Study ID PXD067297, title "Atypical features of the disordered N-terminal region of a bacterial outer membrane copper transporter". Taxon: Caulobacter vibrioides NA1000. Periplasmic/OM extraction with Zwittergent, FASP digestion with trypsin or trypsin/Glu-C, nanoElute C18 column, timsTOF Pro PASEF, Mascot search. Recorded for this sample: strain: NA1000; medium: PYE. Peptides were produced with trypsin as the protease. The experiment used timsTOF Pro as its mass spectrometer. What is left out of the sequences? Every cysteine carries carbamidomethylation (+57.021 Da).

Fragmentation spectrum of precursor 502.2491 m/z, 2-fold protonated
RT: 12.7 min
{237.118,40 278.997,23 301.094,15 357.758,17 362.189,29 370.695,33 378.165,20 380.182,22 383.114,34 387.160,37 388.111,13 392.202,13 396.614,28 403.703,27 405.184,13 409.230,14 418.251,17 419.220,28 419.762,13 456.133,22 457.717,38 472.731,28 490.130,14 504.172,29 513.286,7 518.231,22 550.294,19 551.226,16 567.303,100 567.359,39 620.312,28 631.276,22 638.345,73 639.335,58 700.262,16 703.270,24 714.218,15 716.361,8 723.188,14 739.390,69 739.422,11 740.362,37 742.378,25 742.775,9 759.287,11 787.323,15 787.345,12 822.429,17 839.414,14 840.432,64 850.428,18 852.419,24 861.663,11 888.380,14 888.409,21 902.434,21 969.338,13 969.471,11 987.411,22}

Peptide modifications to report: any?
Nope.

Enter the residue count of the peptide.
9 residues.

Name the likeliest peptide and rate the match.
YTTAGTPHR (99%)

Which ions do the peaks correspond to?
409.23 (y_3); 567.30 (y_5); 638.35 (y_6); 739.39 (y_7); 840.43 (y_8); 392.20 (y_3-NH3); 822.43 (y_8-H2O)

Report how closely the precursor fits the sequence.
The m/z calculates to 502.2514, so the error is -4.6 ppm.

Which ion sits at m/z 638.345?
m/z 638.345: y_6, the last 6 residues (AGTPHR), charge 1+.

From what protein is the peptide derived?
Homoserine O-acetyltransferase (CCNA_03309, A0A0H3CCS8), residues 55 to 63.